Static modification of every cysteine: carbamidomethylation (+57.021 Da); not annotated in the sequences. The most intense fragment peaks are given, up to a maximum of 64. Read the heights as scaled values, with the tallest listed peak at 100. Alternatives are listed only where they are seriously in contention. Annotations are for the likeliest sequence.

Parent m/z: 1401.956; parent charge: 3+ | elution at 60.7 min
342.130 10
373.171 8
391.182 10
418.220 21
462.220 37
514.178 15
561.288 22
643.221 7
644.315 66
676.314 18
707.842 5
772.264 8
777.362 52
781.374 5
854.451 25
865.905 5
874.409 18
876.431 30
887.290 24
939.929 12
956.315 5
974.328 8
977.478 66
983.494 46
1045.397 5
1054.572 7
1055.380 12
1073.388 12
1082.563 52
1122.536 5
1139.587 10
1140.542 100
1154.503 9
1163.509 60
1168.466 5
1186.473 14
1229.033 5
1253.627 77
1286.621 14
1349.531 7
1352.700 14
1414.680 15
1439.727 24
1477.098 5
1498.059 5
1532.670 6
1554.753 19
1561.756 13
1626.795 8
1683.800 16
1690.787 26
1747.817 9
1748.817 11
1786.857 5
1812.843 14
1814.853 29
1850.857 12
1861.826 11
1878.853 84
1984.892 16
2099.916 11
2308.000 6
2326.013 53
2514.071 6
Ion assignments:
y3 +EDK: 391.182
y4 +A: 462.220
y5 +V: 561.288
y6 +D: 676.314
y7 +T: 777.362
y8 +V: 876.431
y9 +T: 977.478
y10 +Y: 1140.542
y11 +I: 1253.627
y12 +V: 1352.700
y13 +S: 1439.727
y14 +D: 1554.753
y15 +E: 1683.800
y16 +E: 1812.843
y18 +GD: 1984.892
y19 +D: 2099.916
y21 +PE: 2326.013
y21^2: 1163.509
y22^2 +M: 1229.033
y23 +G: 2514.071
b3 +NRF: 418.220
b5 +PE: 644.315
b7 +PL: 854.451
b8 +E: 983.494
b9 +V: 1082.563
b10 +G: 1139.587
b11 +M(ox): 1286.621
b12 +Q: 1414.680
b12^2: 707.842
b13 +F: 1561.756
b13^2: 781.374
b14 +E: 1690.787
b15 +G: 1747.817
b15^2: 874.409
b16 +M: 1878.853
b16^2: 939.929
b27^2: 1532.670
y3-H2O: 373.171
y21-H2O: 2308.000
y21-H2O^2: 1154.503
b14-CH4SO: 1626.795
b16-CH4SO: 1814.853
b16-NH3: 1861.826
a9: 1054.572
a16: 1850.857
PED internal: 342.130
PEDGD internal: 514.178
PEDGDE internal: 643.221
b15 13C: 1748.817
First choice: NRFPEPLEVGM(ox)QFEGMPEDGDEEDSVIYTVTDVAEDK
Chance of being right: 99%
PTMs: oxidation on M11
Matched intensity: 91%
Backbone bonds with an ion: 28 of 36
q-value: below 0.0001
Neutral mass: 4202.846 Da
Stretches of unproven order: N1-F3, P4-E5, P6-L7, P17-E18, G20-D21, E35-K37

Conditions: The sample is from Cupriavidus necator H16. The sample: strain: H16 (DSM 428); genome: GCA_000009285.2; material: whole cells; setting: chemostat steady state; medium: minimal medium, ammonium limitation (fructose carbon source); dilution rate: 0.20 per hour. Digestion enzyme: trypsin. How were the spectra acquired? On Q Exactive HF, using HCD.